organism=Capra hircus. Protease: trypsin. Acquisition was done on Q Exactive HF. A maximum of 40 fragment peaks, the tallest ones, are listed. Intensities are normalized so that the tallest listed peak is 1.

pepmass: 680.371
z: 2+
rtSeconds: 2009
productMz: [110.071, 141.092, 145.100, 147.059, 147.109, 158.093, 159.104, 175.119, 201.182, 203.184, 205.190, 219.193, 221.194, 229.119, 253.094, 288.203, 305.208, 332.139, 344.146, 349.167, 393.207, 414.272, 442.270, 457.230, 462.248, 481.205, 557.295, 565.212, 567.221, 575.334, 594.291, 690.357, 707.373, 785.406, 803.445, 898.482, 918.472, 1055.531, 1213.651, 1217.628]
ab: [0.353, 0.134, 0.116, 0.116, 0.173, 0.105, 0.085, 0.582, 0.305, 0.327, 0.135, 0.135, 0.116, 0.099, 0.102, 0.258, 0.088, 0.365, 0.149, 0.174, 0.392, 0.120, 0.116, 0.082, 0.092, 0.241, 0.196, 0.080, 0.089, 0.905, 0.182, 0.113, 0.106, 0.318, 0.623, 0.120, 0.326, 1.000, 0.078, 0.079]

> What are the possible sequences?
[iTRAQ8plex]-HDLDLIC[Propionamide]R - good

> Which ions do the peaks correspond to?
110.071 -> Imm-H | 158.093 -> y1-NH3 | 175.119 -> y1 | 229.119 -> DL internal | 332.139 -> y2-NH3 | 344.146 -> DLD internal | 349.167 -> y2 | 393.207 -> b4^2 | 414.272 -> a1 | 442.270 -> b1 | 457.230 -> DLDL internal | 462.248 -> y3 | 557.295 -> b2 | 575.334 -> y4 | 690.357 -> y5 | 785.406 -> b4 | 803.445 -> y6 | 898.482 -> b5 | 918.472 -> y7

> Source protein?
Serine/threonine-protein phosphatase (A0A8C2P5A1), residues 238 to 245; it is shared, with other genes numbering 18.

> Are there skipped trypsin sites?
Missed sites: 0.

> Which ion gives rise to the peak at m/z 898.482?
m/z 898.482, ion b5, the first 5 residues (HDLDL), charge 1+.

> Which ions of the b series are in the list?
b1, b2, b4 and b5.